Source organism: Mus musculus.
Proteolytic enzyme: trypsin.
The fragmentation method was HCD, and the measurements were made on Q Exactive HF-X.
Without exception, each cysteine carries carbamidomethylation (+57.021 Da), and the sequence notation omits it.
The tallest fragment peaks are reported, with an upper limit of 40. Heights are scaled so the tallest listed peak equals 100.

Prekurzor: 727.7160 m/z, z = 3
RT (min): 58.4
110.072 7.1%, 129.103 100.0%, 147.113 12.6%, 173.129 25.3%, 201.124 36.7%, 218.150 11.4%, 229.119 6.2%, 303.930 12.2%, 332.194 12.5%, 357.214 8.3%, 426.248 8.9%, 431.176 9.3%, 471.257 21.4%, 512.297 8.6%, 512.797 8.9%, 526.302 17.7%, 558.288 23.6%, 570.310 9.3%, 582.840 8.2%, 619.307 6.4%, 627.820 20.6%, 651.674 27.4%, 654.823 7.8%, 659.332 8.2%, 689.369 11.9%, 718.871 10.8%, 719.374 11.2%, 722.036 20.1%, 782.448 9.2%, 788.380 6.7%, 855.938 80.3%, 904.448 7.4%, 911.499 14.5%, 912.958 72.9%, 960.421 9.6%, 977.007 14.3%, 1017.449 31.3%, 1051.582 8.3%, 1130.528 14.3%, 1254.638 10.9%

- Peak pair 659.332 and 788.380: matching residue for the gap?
  The gap amounts to 129.048; the matching residue is glutamate (E) at residue mass 129.043.

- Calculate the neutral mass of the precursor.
  2180.126 Da, calculated as (m/z − 1.00728) × 3.

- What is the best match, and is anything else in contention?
    DLKNPDRVLIGGDETPEGQK (confidence 90%)

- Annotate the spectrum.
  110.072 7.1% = n/a, 129.103 100.0% = y1-H2O, 147.113 12.6% = y1, 173.129 25.3% = n/a, 201.124 36.7% = a2, 218.150 11.4% = n/a, 229.119 6.2% = b2, 303.930 12.2% = n/a, 332.194 12.5% = y3, 357.214 8.3% = b3, 426.248 8.9% = n/a, 431.176 9.3% = n/a, 471.257 21.4% = b4, 512.297 8.6% = n/a, 512.797 8.9% = n/a, 526.302 17.7% = b9++, 558.288 23.6% = y5, 570.310 9.3% = n/a, 582.840 8.2% = b10++, 619.307 6.4% = n/a, 627.820 20.6% = n/a, 651.674 27.4% = y18+++, 654.823 7.8% = n/a, 659.332 8.2% = y6, 689.369 11.9% = y19+++, 718.871 10.8% = n/a, 719.374 11.2% = n/a, 722.036 20.1% = p-NH3+++, 782.448 9.2% = n/a, 788.380 6.7% = y7, 855.938 80.3% = y16++, 904.448 7.4% = y17-NH3++, 911.499 14.5% = n/a, 912.958 72.9% = y17++, 960.421 9.6% = y9, 977.007 14.3% = y18++, 1017.449 31.3% = y10, 1051.582 8.3% = b9, 1130.528 14.3% = y11, 1254.638 10.9% = n/a
Another precursor seems to contribute: SIDDLEEKVAHAK, 2+, precursor 727.88. Ions: 218.150 -> y2, 426.248 -> y4, 431.176 -> b4, 782.448 -> y7, 911.499 -> y8, 1254.638 -> y11